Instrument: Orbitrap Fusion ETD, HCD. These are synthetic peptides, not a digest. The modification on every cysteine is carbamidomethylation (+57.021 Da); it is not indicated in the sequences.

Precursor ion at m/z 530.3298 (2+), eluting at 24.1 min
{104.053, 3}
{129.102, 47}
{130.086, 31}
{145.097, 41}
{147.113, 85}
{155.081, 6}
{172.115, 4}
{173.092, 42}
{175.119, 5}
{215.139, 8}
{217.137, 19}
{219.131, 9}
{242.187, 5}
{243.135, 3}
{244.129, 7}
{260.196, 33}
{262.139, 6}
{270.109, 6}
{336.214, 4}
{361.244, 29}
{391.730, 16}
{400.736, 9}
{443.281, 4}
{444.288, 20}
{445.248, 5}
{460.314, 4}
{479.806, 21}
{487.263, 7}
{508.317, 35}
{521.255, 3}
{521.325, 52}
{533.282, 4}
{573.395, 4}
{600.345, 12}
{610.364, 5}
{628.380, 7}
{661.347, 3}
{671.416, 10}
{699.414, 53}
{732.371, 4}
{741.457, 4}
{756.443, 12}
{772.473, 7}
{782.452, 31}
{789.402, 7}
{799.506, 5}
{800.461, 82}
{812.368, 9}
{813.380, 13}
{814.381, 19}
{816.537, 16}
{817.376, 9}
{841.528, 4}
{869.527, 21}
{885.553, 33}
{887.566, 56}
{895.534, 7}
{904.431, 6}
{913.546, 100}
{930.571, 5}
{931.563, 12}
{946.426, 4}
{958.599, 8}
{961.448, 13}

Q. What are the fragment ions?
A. 147.113 y1 +K; 260.196 y2 +L; 361.244 y3 +T; 460.314 y4 +V; 573.395 y5 +L; 816.537 y7 +SR; 887.566 y8 +A; 444.288 y8^2; 958.599 y9 +A; 479.806 y9^2; 173.092 b2 +TA; 244.129 b3 +A; 487.263 b5 +SR; 600.345 b6 +L; 699.414 b7 +V; 800.461 b8 +T; 400.736 b8^2; 913.546 b9 +L; 129.102 y1-H2O; 130.086 y1-NH3; 242.187 y2-H2O; 443.281 y4-NH3; 799.506 y7-NH3; 155.081 b2-H2O; 782.452 b8-H2O; 391.730 b8-H2O^2; 895.534 b9-H2O; 145.097 a2; 671.416 a7; 772.473 a8; 885.553 a9; 521.325 precursor-H2O^2; 215.139 internal TL

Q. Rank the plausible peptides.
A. TAASRLVTLK (confidence 0.99)

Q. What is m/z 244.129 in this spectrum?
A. m/z 244.129 is labelled b3, which refers to the first 3 residues (TAA), charge 1+.